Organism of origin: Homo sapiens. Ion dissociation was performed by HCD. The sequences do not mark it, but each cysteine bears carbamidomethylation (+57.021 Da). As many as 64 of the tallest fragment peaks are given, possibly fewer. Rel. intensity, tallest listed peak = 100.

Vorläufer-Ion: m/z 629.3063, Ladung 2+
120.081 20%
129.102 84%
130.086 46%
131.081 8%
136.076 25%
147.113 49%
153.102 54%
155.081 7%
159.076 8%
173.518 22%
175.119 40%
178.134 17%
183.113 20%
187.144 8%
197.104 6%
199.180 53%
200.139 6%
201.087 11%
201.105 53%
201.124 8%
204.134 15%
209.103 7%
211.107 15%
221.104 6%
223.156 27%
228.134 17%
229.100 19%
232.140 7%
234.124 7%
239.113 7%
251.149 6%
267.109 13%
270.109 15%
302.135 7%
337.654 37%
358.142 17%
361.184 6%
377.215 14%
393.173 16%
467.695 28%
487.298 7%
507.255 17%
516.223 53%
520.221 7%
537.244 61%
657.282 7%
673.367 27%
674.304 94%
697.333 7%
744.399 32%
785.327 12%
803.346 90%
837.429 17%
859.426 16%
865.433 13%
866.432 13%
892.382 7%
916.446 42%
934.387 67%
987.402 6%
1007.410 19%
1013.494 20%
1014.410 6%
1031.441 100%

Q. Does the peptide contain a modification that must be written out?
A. No.

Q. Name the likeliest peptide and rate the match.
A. LIPMEHCTTR
Chance of being right: 0.99

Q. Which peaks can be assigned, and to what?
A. y8 = 1031.441, y5 = 674.304, y6 = 803.346, y7 = 934.387, y4 = 537.244, y8++ = 516.223, internal-PM-CO = 201.105, a2 = 199.180, y1 = 175.119, y5++ = 337.654, y7++ = 467.695, internal-PM = 229.100, internal-PME = 358.142, y6-H2O++ = 393.173, y3 = 377.215, internal-EH = 267.109, y6-H2O = 785.327, y5-NH3 = 657.282, y4-NH3 = 520.221, internal-EH-CO = 239.113, b6++ = 361.184, y8-NH3 = 1014.410
Likely interfering peptide: SASPGDAGEQAIR/2 at m/z 629.80, with b2 = 159.076, y4 = 487.298, y6 = 673.367, y7 = 744.399, y8 = 859.426, y9 = 916.446, y10 = 1013.494